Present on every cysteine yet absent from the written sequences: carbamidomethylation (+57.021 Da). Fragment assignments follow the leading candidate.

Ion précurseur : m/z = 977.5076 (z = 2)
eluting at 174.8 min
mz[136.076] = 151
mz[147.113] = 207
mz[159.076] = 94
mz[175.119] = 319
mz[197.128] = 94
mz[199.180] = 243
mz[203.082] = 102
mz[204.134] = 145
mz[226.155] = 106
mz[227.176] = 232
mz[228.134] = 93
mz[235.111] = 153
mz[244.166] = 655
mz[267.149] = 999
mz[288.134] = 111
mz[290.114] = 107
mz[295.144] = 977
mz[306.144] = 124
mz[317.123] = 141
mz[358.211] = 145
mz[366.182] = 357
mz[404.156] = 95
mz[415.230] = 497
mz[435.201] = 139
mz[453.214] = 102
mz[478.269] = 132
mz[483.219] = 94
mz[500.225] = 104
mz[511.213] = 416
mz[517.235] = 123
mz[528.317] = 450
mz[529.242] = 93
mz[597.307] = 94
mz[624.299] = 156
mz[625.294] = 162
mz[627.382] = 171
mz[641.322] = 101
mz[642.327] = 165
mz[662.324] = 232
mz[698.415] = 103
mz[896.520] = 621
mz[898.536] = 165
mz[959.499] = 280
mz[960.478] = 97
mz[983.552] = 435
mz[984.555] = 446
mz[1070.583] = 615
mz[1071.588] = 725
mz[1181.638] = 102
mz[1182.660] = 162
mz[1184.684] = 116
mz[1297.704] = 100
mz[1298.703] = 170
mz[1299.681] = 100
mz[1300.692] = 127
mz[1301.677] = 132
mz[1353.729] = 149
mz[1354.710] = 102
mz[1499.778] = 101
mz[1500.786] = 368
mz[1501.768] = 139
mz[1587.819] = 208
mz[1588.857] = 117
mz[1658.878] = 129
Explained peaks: y1 147.113, y2 244.166, y3 358.211, y4 415.230, y5 528.317, y6 627.382, y7 698.415, y9 896.520, y10 983.552, y11 1070.583, y13 1297.704, b2 295.144, b3 366.182, b4 453.214, y2-H2O 226.155, b4-H2O 435.201, a2 267.149, internal AS 159.076, internal NL 228.134, internal FAS-H2O 288.134, internal FAS 306.144, y10+i 984.555, y11+i 1071.588
Ranking:
  FFASFGNLSSPTAVLGNPK - very high
Mods: none
Theoretical neutral mass: 1952.9996 Da
Error: +0.5 ppm
Intensity explained: 56%
Backbone bonds with an ion: 14 of 18
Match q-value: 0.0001

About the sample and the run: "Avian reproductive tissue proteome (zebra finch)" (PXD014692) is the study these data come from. The sample was obtained from Taeniopygia guttata. The sample: run type: fraction series; extract: RIPA buffer protein extract, SDS-PAGE in-gel tryptic digest. Proteolytic enzyme: trypsin. The instrument in this experiment was Q Exactive; ions were fragmented by HCD.